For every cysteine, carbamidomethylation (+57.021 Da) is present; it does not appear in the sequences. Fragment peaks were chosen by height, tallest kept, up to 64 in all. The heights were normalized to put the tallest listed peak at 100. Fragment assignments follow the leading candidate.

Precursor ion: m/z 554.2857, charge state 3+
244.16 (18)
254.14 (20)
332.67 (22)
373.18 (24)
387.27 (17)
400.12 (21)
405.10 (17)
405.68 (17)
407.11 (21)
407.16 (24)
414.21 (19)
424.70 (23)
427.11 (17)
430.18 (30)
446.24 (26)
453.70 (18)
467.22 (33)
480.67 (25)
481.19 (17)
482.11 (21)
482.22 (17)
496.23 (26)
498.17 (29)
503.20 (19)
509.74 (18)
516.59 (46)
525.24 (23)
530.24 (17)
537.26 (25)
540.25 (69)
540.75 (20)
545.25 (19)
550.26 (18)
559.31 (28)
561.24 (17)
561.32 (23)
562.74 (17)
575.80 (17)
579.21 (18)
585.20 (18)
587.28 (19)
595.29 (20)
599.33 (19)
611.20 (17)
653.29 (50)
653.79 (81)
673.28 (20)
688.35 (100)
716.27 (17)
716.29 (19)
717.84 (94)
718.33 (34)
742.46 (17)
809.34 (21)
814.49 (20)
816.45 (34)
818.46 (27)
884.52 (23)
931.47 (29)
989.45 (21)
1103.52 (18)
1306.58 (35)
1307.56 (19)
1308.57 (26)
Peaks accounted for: y4 (446.24); y13^3 (516.59); y5 (559.31); y10-H2O^2 (587.28); b5 (599.33); y11^2 (653.79); y6 (688.35); y12^2 (717.84); y7 (816.45); y8 (931.47); y11 (1306.58)
Call: ILKDEMN[Deamidated]KEIEAAR [99%]
Modifications: deamidation on N7; Formula: C70H121N19O25S; Calculated mass: 1659.8502 Da; Explained intensity: 30%; Backbone bonds with an ion: 9 of 13; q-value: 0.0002; Stretches of unproven order: D4-E5, E11-R14

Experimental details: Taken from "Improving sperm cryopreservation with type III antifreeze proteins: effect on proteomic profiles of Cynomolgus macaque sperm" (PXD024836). Sample details: organism: Macaca fascicularis; material: sperm. Enzyme used for proteolysis: trypsin. Which instrument? timsTOF Pro.